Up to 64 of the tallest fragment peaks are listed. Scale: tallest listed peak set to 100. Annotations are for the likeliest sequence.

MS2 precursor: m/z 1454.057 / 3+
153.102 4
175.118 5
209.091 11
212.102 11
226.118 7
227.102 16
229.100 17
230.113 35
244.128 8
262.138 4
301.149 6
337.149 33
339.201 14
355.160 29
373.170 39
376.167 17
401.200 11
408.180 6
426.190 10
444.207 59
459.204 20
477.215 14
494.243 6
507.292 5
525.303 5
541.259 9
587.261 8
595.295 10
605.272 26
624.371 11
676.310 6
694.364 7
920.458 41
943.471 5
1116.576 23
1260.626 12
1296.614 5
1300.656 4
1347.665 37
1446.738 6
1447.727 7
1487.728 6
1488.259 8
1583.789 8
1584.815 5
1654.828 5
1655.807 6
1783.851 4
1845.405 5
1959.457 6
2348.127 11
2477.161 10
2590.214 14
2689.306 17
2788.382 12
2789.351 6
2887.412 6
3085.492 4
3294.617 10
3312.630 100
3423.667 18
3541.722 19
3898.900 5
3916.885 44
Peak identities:
175.118  y(1)
212.102  internal TQ-H2O
226.118  internal QP
227.102  b(2)-H2O
229.100  internal PM
230.113  internal TQ
244.128  internal VSG
301.149  internal TQA
339.201  internal QPL
355.160  b(3)-H2O
373.170  b(3)
376.167  internal PMF
444.207  b(4)
477.215  internal PMFT
525.303  internal PLQSV
541.259  b(5)
595.295  y(4)
605.272  internal PMFTQ
624.371  internal PLQSVV
694.364  y(5)
920.458  y(7)
1116.576  y(9)
1260.626  y(11)
1347.665  y(12)
1446.738  y(13)
1487.728  y(28)++
1583.789  y(14)
1654.828  y(15)
1783.851  y(16)
2348.127  y(22)
2477.161  y(23)
2689.306  y(25)
2788.382  y(26)
3085.492  y(29)-NH3
3423.667  b(33)-NH3
3898.900  y(36)-H2O
Top hit: (ac)-TTQAPMFTQPLQSVVVLEGSTATFEAHVSGSPVPEVSWFR
Confidence: 0.99
Modified residues: acetylation on the N-terminus | Molecular formula: C197H299N49O61S | Theoretical neutral mass: 4359.1522 Da | Intensity explained: 60% | Cleavages seen: 19 of 39 | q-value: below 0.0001 | Protein's organism: Mus musculus | Observed mass: 4359.149 Da | Order not fixed by the main ion series: T1-Q3, M6-Q12, S13-V14, V16-L17, G19-F24, G30-S31, P32-V33, P34-E35, S37-F39

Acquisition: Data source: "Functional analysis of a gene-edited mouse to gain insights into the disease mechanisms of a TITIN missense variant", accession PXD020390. Source organism: Mus musculus. Conditions of this sample: material: heart. The peptides come from proteins digested with trypsin. The mass spectrometer used for acquisition was Q Exactive.